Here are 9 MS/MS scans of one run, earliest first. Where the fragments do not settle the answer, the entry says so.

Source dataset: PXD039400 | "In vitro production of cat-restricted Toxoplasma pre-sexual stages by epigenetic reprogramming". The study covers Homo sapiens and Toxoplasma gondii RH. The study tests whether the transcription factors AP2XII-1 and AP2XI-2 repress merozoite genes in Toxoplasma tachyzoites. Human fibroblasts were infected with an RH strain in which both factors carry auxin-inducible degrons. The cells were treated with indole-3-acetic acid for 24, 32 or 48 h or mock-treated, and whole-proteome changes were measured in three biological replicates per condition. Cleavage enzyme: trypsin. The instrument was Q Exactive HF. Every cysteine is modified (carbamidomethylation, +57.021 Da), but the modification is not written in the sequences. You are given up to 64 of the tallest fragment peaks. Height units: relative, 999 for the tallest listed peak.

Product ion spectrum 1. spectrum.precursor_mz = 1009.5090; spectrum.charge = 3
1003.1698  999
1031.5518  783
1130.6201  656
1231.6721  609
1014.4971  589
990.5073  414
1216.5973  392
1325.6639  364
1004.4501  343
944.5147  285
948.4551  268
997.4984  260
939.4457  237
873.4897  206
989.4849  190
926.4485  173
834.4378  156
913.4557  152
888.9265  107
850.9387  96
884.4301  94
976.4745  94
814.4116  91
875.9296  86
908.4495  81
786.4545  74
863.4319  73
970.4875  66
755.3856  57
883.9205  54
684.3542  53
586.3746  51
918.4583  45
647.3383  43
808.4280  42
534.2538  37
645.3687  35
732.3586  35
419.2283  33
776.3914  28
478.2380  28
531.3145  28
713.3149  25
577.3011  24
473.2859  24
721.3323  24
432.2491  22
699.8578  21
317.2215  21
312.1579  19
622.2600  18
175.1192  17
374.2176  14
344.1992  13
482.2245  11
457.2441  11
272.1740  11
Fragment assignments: [(175.1192, "y1"), (312.1579, "PVD internal"), (684.3542, "b7"), (755.3856, "b8"), (786.4545, "y8"), (850.9387, "y18(2+)"), (873.4897, "y9"), (888.9265, "b19-H2O(2+)"), (908.4495, "y19(2+)"), (913.4557, "b10"), (939.4457, "b20-H2O(2+)"), (944.5147, "y10"), (948.4551, "b20(2+)"), (989.4849, "b21-NH3(2+)"), (997.4984, "y21-H2O(2+)"), (1003.1698, "p-H2O(3+)"), (1014.4971, "b11"), (1031.5518, "y11"), (1130.6201, "y12"), (1231.6721, "y13"), (1325.6639, "b14")]
Suggested sequence: RSPANASASATPVDASSSHTVSASGPSSLLGR picked at isotope +1 0.90
Organism: Toxoplasma gondii | Order not shown by the fragments: R1-S7, S9-A10, P12-V13, A15-H19, G25-G31

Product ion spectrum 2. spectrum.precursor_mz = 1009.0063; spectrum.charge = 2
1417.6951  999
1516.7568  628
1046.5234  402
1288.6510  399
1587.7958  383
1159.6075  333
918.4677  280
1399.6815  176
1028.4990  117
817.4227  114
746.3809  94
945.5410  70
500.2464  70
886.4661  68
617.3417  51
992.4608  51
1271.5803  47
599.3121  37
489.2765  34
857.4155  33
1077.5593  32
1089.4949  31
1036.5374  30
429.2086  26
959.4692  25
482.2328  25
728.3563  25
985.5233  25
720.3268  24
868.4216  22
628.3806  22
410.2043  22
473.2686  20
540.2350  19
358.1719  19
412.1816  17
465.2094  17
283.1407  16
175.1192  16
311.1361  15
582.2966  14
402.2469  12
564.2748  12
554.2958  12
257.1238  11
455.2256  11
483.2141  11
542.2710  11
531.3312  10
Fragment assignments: [(175.1192, "y1"), (257.1238, "QQ internal"), (283.1407, "b3-H2O"), (358.1719, "TQQ internal"), (402.2469, "y3"), (412.1816, "b4-NH3"), (429.2086, "b4"), (482.2328, "b5-H2O"), (483.2141, "b5-NH3"), (489.2765, "y4"), (500.2464, "b5"), (582.2966, "b6-NH3"), (599.3121, "b6"), (617.3417, "y5"), (728.3563, "b7"), (746.3809, "y6"), (817.4227, "y7"), (857.4155, "b8"), (918.4677, "y8"), (1028.4990, "y9-H2O"), (1046.5234, "y9"), (1159.6075, "y10"), (1288.6510, "y11"), (1399.6815, "b13"), (1417.6951, "y12"), (1516.7568, "y13"), (1587.7958, "y14")]
Suggested sequence: ATQQAVEEIQTAEQSVQR picked at isotope +1 0.99
Organism: Toxoplasma gondii | Order not shown by the fragments: A1-Q4, V16-Q17

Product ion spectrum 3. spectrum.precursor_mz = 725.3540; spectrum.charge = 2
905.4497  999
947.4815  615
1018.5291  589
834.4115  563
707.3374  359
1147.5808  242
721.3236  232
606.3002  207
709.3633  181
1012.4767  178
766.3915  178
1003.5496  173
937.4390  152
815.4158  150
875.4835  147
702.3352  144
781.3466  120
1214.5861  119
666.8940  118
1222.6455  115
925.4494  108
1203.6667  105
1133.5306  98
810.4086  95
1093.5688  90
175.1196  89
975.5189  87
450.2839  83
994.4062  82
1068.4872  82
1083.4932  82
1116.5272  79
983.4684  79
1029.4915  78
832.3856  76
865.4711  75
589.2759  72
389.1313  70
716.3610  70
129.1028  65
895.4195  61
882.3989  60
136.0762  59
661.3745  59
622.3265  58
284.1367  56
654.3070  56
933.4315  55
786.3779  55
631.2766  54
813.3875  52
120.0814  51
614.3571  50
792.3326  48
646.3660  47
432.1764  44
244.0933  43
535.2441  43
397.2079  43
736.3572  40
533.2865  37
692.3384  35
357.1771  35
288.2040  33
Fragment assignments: [(175.1196, "y1"), (357.1771, "NEL internal"), (432.1764, "b4"), (589.2759, "y4-NH3"), (606.3002, "y4"), (716.3610, "p-H2O(2+)"), (721.3236, "y5"), (834.4115, "y6"), (905.4497, "y7"), (1018.5291, "y8"), (1147.5808, "y9")]
Suggested sequence: STNELALDW[+31.9898]NVR 0.85
Order not shown by the fragments: S1-N3, W9-V11

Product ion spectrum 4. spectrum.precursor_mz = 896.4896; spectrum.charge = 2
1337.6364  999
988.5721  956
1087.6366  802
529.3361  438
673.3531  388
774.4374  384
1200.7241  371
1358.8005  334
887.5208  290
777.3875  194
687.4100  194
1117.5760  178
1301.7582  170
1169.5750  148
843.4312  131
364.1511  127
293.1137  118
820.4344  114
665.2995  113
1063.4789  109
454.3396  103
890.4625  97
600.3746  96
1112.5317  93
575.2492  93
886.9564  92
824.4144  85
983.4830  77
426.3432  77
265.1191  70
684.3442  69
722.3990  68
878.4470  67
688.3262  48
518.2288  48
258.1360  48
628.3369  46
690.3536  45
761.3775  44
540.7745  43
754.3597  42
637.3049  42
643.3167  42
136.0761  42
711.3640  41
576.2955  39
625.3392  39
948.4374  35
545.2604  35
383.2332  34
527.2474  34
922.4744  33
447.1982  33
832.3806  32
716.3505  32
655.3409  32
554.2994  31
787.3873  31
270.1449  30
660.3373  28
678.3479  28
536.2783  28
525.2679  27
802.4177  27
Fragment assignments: [(136.0761, "immonium Y"), (426.3432, "a4"), (454.3396, "b4"), (518.2288, "PQEY internal"), (527.2474, "PSVDQ internal"), (576.2955, "y5"), (655.3409, "y6-H2O"), (673.3531, "y6"), (802.4177, "y7-H2O"), (820.4344, "y7"), (983.4830, "y8"), (1112.5317, "y9"), (1337.6364, "y11")]
Suggested sequence: KLVIPQEYFPSVDQK picked at isotope +1 0.40

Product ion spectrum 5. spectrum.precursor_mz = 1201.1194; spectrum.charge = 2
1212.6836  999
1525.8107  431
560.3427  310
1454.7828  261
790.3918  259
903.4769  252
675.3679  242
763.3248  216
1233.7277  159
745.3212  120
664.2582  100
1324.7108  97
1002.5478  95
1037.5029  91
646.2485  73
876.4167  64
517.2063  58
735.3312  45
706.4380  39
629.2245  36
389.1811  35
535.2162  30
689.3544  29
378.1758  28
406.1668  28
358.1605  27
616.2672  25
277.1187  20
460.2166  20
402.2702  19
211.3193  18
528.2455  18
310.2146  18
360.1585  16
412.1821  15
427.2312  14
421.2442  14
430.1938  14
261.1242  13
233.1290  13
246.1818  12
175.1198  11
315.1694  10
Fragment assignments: [(246.1818, "y2"), (277.1187, "FE internal"), (310.2146, "PLV internal"), (358.1605, "EEV internal"), (378.1758, "a5"), (402.2702, "y4"), (406.1668, "b5"), (427.2312, "IANQ internal"), (517.2063, "b6-H2O"), (535.2162, "b6"), (560.3427, "y6"), (646.2485, "b7-H2O"), (664.2582, "b7"), (675.3679, "y7"), (735.3312, "a8"), (745.3212, "b8-H2O"), (763.3248, "b8"), (790.3918, "y8"), (876.4167, "b9"), (903.4769, "y9"), (1002.5478, "y10"), (1212.6836, "y12"), (1454.7828, "y14"), (1525.8107, "y15")]
Suggested sequence: SGGGFEEVIANQPLVIDN[+0.9840]GTGVVK 0.99
Organism: Toxoplasma gondii | Order not shown by the fragments: S1-F5, N11-Q12, P13-L14, G19-T20, G21-V22, V23-K24

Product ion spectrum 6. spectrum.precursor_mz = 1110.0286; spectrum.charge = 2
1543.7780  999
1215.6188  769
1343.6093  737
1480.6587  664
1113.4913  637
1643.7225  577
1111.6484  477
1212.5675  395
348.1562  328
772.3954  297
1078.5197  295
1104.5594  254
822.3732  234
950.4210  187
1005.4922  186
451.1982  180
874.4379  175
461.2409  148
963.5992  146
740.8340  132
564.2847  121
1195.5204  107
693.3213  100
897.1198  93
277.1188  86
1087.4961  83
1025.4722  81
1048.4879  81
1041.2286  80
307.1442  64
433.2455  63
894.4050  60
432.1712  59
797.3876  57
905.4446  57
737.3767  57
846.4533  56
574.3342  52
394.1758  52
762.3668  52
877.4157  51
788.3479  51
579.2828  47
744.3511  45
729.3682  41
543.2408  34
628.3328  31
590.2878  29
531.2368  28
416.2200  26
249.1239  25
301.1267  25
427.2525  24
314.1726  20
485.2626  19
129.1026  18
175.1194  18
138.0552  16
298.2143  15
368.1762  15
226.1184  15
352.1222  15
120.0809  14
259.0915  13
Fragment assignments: [(120.0809, "immonium F"), (129.1026, "y1-H2O"), (249.1239, "a2"), (259.0915, "EE internal"), (277.1188, "b2"), (298.2143, "ALI internal"), (307.1442, "y2"), (314.1726, "EAL internal"), (348.1562, "b3"), (368.1762, "HMV internal"), (394.1758, "y3"), (432.1712, "YHM internal"), (433.2455, "a4"), (451.1982, "y4"), (461.2409, "b4"), (531.2368, "YHMV internal"), (564.2847, "y5"), (693.3213, "y6"), (740.8340, "y12(2+)"), (822.3732, "y7"), (846.4533, "a7"), (874.4379, "b7"), (950.4210, "y8"), (1005.4922, "b8"), (1104.5594, "b9"), (1113.4913, "y9"), (1195.5204, "y10-NH3"), (1212.5675, "y10"), (1343.6093, "y11"), (1480.6587, "y12"), (1643.7225, "y13")]
Suggested sequence: FEALIYHMVYQEELGSCK picked at isotope +2 0.99
Organism: Toxoplasma gondii | Order not shown by the fragments: F1-E2, C17-K18

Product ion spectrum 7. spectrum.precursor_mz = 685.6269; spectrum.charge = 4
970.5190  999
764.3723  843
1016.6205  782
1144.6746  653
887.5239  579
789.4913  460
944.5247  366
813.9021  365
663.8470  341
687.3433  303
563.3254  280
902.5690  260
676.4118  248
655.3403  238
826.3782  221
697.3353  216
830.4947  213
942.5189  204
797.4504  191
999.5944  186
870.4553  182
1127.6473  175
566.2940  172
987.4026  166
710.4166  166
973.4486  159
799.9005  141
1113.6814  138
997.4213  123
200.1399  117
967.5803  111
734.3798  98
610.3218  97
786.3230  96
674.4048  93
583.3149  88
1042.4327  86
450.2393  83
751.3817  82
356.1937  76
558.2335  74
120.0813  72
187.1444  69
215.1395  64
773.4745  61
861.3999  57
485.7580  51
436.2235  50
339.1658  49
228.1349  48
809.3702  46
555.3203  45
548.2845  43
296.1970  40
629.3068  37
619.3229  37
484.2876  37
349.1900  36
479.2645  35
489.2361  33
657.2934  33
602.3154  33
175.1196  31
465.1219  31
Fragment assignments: [(215.1395, "y4-NH3(2+)"), (228.1349, "IGG internal"), (436.2235, "b7(2+)"), (484.2876, "RVEV internal"), (485.7580, "b8(2+)"), (548.2845, "b4"), (558.2335, "PAGNW[+31.9898] internal"), (655.3403, "b12(2+)"), (657.2934, "PAGNW[+31.9898]V internal"), (674.4048, "y6"), (734.3798, "b6"), (764.3723, "b13(2+)"), (773.4745, "y7"), (813.9021, "b14(2+)"), (830.4947, "y8"), (870.4553, "b15(2+)"), (887.5239, "y9"), (942.5189, "a8"), (970.5190, "b8"), (1113.6814, "y11")]
Suggested sequence: YRVEVSHVPAGNW[+31.9898]VLIGGVDLSVLK 0.90
Order not shown by the fragments: Y1-E4, V5-S6, P9-N12, D20-K25

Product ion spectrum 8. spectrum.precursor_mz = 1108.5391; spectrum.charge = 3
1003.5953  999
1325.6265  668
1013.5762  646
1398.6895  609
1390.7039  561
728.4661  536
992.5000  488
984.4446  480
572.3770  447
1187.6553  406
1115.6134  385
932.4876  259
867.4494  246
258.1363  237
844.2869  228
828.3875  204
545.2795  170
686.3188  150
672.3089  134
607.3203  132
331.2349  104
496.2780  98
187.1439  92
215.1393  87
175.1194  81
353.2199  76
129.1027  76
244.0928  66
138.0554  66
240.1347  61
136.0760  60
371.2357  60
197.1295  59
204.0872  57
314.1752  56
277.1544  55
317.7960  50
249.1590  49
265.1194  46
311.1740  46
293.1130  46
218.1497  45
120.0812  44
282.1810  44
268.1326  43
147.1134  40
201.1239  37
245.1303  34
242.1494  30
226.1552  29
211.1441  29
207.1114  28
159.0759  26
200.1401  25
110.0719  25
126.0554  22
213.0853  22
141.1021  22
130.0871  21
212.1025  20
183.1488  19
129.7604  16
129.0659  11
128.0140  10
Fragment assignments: [(120.0812, "immonium F"), (129.1027, "y1-H2O"), (130.0871, "y1-NH3"), (136.0760, "immonium Y"), (147.1134, "y1"), (200.1401, "y2-H2O"), (201.1239, "y2-NH3"), (218.1497, "y2"), (240.1347, "b2-H2O"), (242.1494, "GAI internal"), (277.1544, "b5-H2O(2+)"), (331.2349, "y3"), (353.2199, "b3-H2O"), (572.3770, "y6"), (728.4661, "y8"), (828.3875, "b14(2+)"), (1003.5953, "y10")]
Suggested sequence: EKLAELYTEQSMMTYEN[+0.9840]EQFQGVGAILAK picked at isotope +1 0.45; else EKLAELYTEQSMMTYENEQFQGVGAILAK picked at isotope +2 0.30; else EKLAELYTEQSMMTYENEQ[+0.9840]FQGVGAILAK picked at isotope +1 0.10
Organism: Toxoplasma gondii

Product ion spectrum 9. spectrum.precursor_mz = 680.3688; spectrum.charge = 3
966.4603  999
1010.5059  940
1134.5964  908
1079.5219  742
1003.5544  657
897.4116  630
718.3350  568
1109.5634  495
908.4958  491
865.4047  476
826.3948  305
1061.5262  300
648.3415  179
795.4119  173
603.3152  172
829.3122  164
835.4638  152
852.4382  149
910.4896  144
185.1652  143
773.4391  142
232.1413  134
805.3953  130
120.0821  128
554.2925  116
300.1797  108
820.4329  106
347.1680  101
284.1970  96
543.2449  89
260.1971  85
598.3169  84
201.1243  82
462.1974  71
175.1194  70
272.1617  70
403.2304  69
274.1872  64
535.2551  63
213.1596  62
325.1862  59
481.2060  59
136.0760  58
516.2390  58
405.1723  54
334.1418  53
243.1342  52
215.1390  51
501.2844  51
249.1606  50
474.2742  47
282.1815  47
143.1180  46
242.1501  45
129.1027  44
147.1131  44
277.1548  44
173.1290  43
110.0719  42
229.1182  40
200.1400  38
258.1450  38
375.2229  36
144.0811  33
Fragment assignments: [(110.0719, "immonium H"), (120.0821, "immonium F"), (175.1194, "y1"), (185.1652, "a2"), (213.1596, "b2"), (232.1413, "y2"), (272.1617, "SLA internal"), (282.1815, "b3-H2O"), (284.1970, "VLA internal"), (334.1418, "AFD internal"), (347.1680, "y3"), (462.1974, "y4"), (481.2060, "HLDN[+0.9840] internal"), (603.3152, "y11-NH3(2+)"), (805.3953, "y15-NH3(2+)"), (826.3948, "y7"), (897.4116, "y8"), (1010.5059, "y9"), (1109.5634, "y10")]
Suggested sequence: LVSLAAFDLVLANHLDN[+0.9840]GR 0.99
Order not shown by the fragments: L1-V2, S3-L9, N13-L15